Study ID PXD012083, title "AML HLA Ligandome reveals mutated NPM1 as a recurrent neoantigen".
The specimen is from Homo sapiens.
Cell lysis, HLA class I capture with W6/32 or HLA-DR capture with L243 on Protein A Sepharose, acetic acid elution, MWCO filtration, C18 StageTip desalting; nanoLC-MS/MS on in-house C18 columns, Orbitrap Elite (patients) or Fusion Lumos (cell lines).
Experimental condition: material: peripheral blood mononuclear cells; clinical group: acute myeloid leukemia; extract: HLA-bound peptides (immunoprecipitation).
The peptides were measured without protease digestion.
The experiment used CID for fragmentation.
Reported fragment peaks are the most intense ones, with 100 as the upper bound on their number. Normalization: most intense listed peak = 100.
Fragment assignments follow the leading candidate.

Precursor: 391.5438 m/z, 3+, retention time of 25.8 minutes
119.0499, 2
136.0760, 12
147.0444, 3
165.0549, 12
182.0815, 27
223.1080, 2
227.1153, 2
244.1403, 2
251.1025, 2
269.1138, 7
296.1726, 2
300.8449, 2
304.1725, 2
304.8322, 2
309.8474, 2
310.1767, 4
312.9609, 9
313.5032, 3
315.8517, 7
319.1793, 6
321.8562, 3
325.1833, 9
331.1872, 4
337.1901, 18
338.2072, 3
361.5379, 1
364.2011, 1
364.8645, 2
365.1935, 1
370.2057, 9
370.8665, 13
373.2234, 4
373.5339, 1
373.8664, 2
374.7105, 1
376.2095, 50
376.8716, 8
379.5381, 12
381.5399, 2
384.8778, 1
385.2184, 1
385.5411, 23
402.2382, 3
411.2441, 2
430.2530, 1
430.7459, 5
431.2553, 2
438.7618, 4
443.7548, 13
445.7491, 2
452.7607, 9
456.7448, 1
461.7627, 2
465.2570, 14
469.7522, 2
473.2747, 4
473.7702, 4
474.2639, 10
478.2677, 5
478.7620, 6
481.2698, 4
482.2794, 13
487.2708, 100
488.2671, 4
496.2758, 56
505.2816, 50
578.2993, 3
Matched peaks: 182.0815 y1 +Y; 269.1138 y2 +S; 244.1403 b2 +SR; 338.2072 b5(2+) +FKR; 402.2382 b6(2+) +Q; 452.7607 b7(2+) +T; 496.2758 b8(2+) +S; 251.1025 y2-H2O; 227.1153 b2-NH3; 443.7548 b7-H2O(2+); 487.2708 b8-H2O(2+); 385.5411 p-H2O(3+); 136.0760 imm(Y)
Proposed peptide: SRFKRQTSY 0.98
Chemical formula: C51H81N17O15; Precursor mass error: -0.2 ppm; Matched intensity: 43%; Cleavages seen: 5 of 8; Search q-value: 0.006; Organism: Homo sapiens; Stretches of unproven order: S1-R2, F3-R5